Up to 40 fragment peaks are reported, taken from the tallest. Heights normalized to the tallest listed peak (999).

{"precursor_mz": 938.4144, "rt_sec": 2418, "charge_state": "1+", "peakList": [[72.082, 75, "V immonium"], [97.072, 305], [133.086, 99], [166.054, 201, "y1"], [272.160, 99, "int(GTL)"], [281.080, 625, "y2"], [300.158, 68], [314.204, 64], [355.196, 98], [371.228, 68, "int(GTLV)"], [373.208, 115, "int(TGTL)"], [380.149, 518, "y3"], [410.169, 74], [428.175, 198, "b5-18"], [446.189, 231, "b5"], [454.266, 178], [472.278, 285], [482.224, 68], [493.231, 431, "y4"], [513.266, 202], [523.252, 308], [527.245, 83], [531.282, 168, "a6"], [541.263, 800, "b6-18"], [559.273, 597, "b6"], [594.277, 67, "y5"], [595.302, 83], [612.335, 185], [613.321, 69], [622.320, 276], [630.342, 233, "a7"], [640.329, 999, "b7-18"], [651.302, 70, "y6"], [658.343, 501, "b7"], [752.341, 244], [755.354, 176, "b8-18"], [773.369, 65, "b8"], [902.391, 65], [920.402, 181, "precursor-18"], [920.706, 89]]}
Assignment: GETGTLVDM[+15.9949] 0.99
Modifications: oxidation on M9
Formula: C37H63N9O17S
Calculated monoisotopic mass: 937.4063 Da
Intensity explained: 69%
Bonds covered: 6 of 8
Protein: T-complex protein 1 subunit gamma (CCT3, P49368)
Taxon: Homo sapiens
Measured neutral mass: 937.407 Da

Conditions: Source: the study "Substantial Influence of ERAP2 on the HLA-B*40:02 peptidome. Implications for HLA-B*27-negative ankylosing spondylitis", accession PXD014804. Material from Homo sapiens was analysed. Sample conditions: strain: HMy2.C1R transfected with HLA-B*40:02; material: B lymphoblastoid cells; extract: HLA class I-bound peptides (W6/32 immunoaffinity, acid elution). Enzyme: none (no digestion step). Instrument and fragmentation method: Q Exactive, HCD.